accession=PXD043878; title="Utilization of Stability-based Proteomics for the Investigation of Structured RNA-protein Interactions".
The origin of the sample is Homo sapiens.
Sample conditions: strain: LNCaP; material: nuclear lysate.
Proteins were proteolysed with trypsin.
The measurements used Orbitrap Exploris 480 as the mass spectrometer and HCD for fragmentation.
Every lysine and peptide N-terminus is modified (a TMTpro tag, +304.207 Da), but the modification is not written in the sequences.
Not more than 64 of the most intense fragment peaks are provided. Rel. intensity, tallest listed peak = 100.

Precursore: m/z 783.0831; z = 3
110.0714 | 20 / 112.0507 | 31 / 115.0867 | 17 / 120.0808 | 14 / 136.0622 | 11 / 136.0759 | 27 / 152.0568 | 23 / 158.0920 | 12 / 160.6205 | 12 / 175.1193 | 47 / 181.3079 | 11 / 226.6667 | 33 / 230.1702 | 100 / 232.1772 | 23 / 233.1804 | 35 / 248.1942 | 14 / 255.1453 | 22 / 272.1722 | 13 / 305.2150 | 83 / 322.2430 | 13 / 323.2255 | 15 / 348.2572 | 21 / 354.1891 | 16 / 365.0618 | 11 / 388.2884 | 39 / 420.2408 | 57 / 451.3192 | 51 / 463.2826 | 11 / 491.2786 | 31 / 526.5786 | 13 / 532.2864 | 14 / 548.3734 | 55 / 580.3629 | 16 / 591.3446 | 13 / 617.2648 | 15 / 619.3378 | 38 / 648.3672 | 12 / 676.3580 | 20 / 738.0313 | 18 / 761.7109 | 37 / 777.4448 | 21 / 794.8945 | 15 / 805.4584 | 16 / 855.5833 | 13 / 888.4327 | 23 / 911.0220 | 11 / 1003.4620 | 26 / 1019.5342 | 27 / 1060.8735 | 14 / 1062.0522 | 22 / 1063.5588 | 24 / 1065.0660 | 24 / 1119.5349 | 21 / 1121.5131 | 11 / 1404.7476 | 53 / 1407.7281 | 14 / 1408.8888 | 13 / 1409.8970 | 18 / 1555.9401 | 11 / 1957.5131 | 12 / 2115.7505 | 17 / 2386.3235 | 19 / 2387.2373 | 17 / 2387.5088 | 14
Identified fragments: 451.3192 = y1 +K, 580.3629 = y2 +E, 420.2408 = b1 +D, 491.2786 = b2 +A, 619.3378 = b3 +Q, 676.3580 = b4 +G, 888.4327 = b6 +PD, 1003.4620 = b7 +D, 777.4448 = y4-64, 463.2826 = a2, 591.3446 = a3, 648.3672 = a4, 305.2150 = intact tag
Proposed sequence: DAQGPDDAKM(+15.99)NEK
Probability correct: 0.99
Modifications: oxidation on M10
Formula: C80[13C]21H166N20[15N]6O34S
Monoisotopic mass: 2346.2307 Da
Intensity explained: 27%
Species: Homo sapiens
Measured neutral mass: 2346.227 Da
Residues whose order the peaks leave open: P5-D6, A8-N11